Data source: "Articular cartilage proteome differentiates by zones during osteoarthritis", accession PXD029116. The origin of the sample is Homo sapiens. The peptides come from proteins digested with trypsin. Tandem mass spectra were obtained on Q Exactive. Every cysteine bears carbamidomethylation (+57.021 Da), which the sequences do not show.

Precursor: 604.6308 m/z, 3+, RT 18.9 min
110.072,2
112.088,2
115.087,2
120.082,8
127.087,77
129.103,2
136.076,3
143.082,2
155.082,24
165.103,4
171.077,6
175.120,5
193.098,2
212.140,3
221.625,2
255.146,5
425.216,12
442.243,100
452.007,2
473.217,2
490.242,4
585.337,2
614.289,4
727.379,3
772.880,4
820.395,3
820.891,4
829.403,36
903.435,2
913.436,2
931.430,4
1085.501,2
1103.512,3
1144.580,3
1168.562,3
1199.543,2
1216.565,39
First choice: GPP(+15.99)GYRGPTGELGDP(+15.99)GPR 90%
PTMs: oxidation on P3 and oxidation on P15 | Molecular formula: C77H118N24O27 | Error: +5.9 ppm | Share of listed intensity explained: 80% | Cleavages seen: 9 of 17 | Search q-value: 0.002 | Residues whose order the peaks leave open: G1-P2, G4-R6, G7-T9, G10-E11, G13-D14, G16-P17
Identified fragments: y1 175.120, y3^2 165.103, y4 442.243, y4^2 221.625, y6 614.289, y7 727.379, y9 913.436, y12 1168.562, y15^2 772.880, y16^2 829.403, b2 155.082, b11 1085.501, y2-NH3 255.146, y4-NH3 425.216, y16-H2O^2 820.395, y16-NH3^2 820.891, a2 127.087, int(P(+15.99)G-CO) 143.082, int(P(+15.99)G) 171.077, int(P(+15.99)GYR) 490.242, R-NH3 immonium 112.088, Y immonium 136.076